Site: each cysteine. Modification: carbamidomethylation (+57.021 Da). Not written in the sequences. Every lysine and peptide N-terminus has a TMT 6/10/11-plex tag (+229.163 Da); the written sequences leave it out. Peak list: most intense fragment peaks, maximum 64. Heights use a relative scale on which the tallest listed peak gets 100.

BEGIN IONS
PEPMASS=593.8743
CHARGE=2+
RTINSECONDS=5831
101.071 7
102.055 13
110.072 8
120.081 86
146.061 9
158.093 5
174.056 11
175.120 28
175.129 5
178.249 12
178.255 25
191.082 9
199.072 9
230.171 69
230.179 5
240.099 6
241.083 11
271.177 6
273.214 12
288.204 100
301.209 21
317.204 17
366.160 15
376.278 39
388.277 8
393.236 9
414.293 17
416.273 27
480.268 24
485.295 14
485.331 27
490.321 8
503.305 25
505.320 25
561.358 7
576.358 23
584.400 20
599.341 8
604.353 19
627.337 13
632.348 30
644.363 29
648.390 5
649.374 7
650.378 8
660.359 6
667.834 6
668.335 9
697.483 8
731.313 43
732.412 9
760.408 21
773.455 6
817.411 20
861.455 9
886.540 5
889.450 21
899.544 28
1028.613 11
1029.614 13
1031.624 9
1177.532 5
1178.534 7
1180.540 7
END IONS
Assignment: AIAVLSDLR
Est. probability: 99%
Matched intensity: 31%
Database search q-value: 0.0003
Peak labels: 175.12 = y1+ | 288.20 = y2+ | 773.46 = y7+ | 886.54 = y8+ | 301.21 = b1+ | 414.29 = b2+ | 485.33 = b3+ | 584.40 = b4+ | 697.48 = b5+ | 899.54 = b7+ | 158.09 = y1-NH3+ | 271.18 = y2-NH3+ | 273.21 = a1+ | 230.17 = intact tag

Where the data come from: The sample was sourced from Desulfitobacterium hafniense DCB-2. Proteolysis was carried out with trypsin. Spectra were recorded on Orbitrap Fusion Lumos using HCD fragmentation.